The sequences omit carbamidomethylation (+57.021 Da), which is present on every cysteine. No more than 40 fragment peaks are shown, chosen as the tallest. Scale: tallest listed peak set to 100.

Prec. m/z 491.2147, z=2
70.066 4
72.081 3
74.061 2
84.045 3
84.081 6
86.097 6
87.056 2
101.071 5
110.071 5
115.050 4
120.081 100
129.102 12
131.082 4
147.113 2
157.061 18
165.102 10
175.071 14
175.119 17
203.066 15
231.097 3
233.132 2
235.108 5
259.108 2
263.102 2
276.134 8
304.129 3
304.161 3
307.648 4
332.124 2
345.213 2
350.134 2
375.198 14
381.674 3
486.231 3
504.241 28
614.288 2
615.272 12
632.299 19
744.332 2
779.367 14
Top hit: SDFQEAER, 90%
Mods: none | Elemental formula: C40H60N12O17 | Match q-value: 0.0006 | Taxon: Acetivibrio thermocellus | Residues whose order the peaks leave open: S1-D2
Fragment matches:
70.066 4 ?
72.081 3 ?
74.061 2 ?
84.045 3 immonium E-H2O
84.081 6 ?
86.097 6 ?
87.056 2 ?
101.071 5 immonium Q
110.071 5 ?
115.050 4 ?
120.081 100 immonium F
129.102 12 ?
131.082 4 ?
147.113 2 ?
157.061 18 ?
165.102 10 ?
175.071 14 a2
175.119 17 y1
203.066 15 b2
231.097 3 ?
233.132 2 ?
235.108 5 DF-CO internal
259.108 2 ?
263.102 2 DF internal
276.134 8 FQ internal
304.129 3 ?
304.161 3 y2
307.648 4 y5-H2O(2+)
332.124 2 b3-H2O
345.213 2 ?
350.134 2 b3
375.198 14 y3
381.674 3 y6-NH3(2+)
486.231 3 y4-H2O
504.241 28 y4
614.288 2 y5-H2O
615.272 12 y5-NH3
632.299 19 y5
744.332 2 ?
779.367 14 y6

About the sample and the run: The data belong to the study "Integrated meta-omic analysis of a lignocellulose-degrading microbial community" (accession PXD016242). The sample: organism: SEM1b microbial consortium (Ruminiclostridium thermocellum, Coprothermobacter proteolyticus, Methanothermobacter thermautotrophicus and others); material: cells from culture; medium: spruce cellulose medium; time: 23 h. The protein sample was treated with trypsin for digestion. Instrument = Q Exactive; fragmentation = HCD.